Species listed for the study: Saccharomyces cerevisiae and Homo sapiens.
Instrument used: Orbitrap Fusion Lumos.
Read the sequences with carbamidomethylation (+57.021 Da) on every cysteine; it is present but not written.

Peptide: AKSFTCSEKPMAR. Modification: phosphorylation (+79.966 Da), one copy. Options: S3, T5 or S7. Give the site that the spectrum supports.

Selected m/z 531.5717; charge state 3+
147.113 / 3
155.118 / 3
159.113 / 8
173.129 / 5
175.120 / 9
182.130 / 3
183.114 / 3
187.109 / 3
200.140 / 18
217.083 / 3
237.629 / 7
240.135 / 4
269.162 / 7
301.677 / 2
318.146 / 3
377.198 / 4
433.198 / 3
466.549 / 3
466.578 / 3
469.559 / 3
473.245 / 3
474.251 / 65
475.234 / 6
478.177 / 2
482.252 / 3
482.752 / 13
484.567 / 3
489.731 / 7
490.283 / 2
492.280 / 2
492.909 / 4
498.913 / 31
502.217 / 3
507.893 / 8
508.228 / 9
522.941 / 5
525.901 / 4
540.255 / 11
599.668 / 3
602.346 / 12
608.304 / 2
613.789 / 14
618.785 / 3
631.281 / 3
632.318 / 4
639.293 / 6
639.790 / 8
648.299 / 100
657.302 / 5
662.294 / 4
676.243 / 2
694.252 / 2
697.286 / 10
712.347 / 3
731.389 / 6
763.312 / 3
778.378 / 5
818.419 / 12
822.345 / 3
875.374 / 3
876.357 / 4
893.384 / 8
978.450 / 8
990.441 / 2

The modified site is S3, giving AKS[Phospho]FTCSEKPMAR. There is a fit between y9 2+ at 540.255 and y10 2+ at 613.789 and S3, and none between y9 2+ at 540.255 and y10 2+ at 613.789 and T5. The site that agrees with y9 2+ at 540.255, y10 2+ at 613.789 and y7 at 818.419 is S3 and not S7.

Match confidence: 99%
Ions assigned: 175.120 [y1]; 182.130 [b2-H2O]; 183.114 [b2-NH3]; 200.140 [b2]; 217.083 [internal SE]; 237.629 [y4 2+]; 269.162 [b3-H3PO4]; 301.677 [y5 2+]; 377.198 [y3]; 474.251 [y4]; 489.731 [y8 2+]; 498.913 [precursor-H3PO4 3+]; 507.893 [y12 3+]; 508.228 [y12 3+ 13C]; 525.901 [precursor-NH3 3+]; 540.255 [y9 2+]; 602.346 [y5]; 613.789 [y10 2+]; 648.299 [y11-H3PO4 2+]; 697.286 [y11 2+]; 712.347 [y12-H3PO4 2+]; 731.389 [y6]; 818.419 [y7]; 893.384 [b8-H3PO4]; 978.450 [y8]